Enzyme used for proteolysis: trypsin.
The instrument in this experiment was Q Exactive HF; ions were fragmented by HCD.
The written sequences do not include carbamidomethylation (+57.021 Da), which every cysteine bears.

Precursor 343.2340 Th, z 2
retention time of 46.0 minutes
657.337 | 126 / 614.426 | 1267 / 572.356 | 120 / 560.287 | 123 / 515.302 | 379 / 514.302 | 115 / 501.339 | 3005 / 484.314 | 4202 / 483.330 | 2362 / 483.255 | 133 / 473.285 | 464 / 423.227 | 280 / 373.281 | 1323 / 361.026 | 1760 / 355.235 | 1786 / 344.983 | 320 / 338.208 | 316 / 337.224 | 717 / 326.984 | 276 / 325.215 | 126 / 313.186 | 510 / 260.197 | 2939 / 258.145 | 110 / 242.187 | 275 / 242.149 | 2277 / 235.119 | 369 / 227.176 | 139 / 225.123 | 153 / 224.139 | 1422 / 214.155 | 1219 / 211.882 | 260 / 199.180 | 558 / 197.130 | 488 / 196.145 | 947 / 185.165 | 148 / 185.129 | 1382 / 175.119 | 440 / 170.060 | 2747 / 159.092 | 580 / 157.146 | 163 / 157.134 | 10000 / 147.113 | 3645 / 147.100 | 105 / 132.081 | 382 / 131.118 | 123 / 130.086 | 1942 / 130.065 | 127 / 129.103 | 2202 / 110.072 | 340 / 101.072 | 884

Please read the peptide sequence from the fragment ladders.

The precursor sits at m/z 343.2340 with charge 2+, so the neutral mass is 684.453 Da.

y series read C-terminus first; origin at water plus a proton (19.018):
y1 147.113: +128.095 = K
y2 260.197: +113.084 = L/I
y? 501.339: +241.142 = maybe L/I + Q; order not shown
y? 614.426: +113.087 = L/I
Interval from the last y ion to the full peptide (MH+): 71.03 = A

b ions read from the N-terminal end; the starting point is a proton (1.007):
b2 185.129: +184.122 = maybe A + L/I; order not shown
b3 242.149: +57.020 = G
b4 355.235: +113.086 = L/I
Last b -> MH+ - H2O (whole peptide): 312.22 = perhaps R + R

Given the precursor mass, the b ion at 355.235 and the y ion at 260.197 break bonds that are 71.04 apart: A

The spectrum matches ALGLAIK, whose calculated mass is 684.453 Da. Caveat: nothing in these steps tells L from I.

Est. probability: 0.98
Identified fragments:
147.113  y1 +K
260.197  y2 +I
501.339  y5 +GLA
614.426  y6 +L
185.129  b2 +AL
242.149  b3 +G
355.235  b4 +L
129.103  y1-18
130.086  y1-17
242.187  y2-18
484.314  y5-17
224.139  b3-18
337.224  b4-18
157.134  a2
214.155  a3